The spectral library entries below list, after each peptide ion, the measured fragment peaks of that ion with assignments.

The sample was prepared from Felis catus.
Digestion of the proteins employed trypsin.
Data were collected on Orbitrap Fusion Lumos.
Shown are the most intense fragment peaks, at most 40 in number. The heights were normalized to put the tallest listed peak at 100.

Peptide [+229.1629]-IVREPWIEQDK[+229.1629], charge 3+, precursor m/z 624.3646
230.169 100 cleaved tag
315.258 17 a1
343.254 22 b1
350.239 21
376.275 74 y1
458.281 37
491.806 20
505.804 22 b6^2
539.636 21
562.342 15 b7^2
563.310 25
563.644 29
580.326 16
592.314 31
615.868 36
619.361 20 y3
626.863 19 b8^2
630.365 15
677.421 16
680.384 22
680.886 23
694.383 31
694.886 33
710.437 29 b4-NH3
737.429 22
748.405 74 y4
750.926 18
757.412 15
764.919 14 y10^2
790.506 31
821.460 18
823.452 17
856.978 76
858.980 51
861.486 15 y5
905.525 28
991.471 16
1018.611 18
1090.651 37
1092.659 49
Confidence: 99%